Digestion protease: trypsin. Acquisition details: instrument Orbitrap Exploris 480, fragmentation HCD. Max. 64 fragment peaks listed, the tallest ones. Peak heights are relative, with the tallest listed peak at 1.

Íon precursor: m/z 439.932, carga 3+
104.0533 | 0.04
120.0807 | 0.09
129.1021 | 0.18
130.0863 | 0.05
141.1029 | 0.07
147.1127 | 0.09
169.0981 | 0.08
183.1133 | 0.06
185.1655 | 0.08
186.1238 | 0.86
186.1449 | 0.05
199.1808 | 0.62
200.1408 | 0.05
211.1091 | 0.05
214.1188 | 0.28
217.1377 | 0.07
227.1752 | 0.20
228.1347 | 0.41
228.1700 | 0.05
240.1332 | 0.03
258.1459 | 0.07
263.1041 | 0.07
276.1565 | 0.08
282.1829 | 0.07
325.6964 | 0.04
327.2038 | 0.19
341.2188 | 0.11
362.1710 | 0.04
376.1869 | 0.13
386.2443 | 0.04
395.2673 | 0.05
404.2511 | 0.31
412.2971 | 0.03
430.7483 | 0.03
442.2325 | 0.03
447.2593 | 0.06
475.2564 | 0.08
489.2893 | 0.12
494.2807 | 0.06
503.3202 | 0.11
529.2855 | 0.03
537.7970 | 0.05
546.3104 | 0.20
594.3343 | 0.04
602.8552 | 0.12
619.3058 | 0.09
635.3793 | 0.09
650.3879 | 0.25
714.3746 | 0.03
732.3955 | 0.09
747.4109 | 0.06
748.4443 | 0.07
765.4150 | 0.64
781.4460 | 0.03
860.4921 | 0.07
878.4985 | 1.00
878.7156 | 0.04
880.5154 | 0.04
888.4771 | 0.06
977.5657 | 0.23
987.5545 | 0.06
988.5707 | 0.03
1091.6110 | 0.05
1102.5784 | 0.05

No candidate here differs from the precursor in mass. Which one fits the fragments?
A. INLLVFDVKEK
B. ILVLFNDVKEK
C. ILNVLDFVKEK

Best fit: C

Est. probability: 99%
Labelled peaks: 120.0807 -> F immonium, 129.1021 -> y1-H2O, 130.0863 -> y1-NH3, 147.1127 -> y1, 186.1238 -> int(NV-CO), 199.1808 -> a2, 200.1408 -> int(LN-CO), 214.1188 -> int(NV), 227.1752 -> b2, 228.1347 -> int(LN), 228.1700 -> int(VK), 258.1459 -> y2-H2O, 263.1041 -> int(DF), 276.1565 -> y2, 325.6964 -> y5 2+, 327.2038 -> int(LNV), 341.2188 -> b3, 362.1710 -> int(DFV), 376.1869 -> int(LDF), 386.2443 -> y3-H2O, 404.2511 -> y3, 430.7483 -> y7-H2O 2+, 442.2325 -> int(NVLD), 475.2564 -> int(VLDF), 489.2893 -> y8 2+, 503.3202 -> y4, 537.7970 -> y9-NH3 2+, 546.3104 -> y9 2+, 594.3343 -> y10-NH3 2+, 602.8552 -> y10 2+, 650.3879 -> y5, 747.4109 -> y6-H2O, 765.4150 -> y6, 860.4921 -> y7-H2O, 878.4985 -> y7, 977.5657 -> y8, 1091.6110 -> y9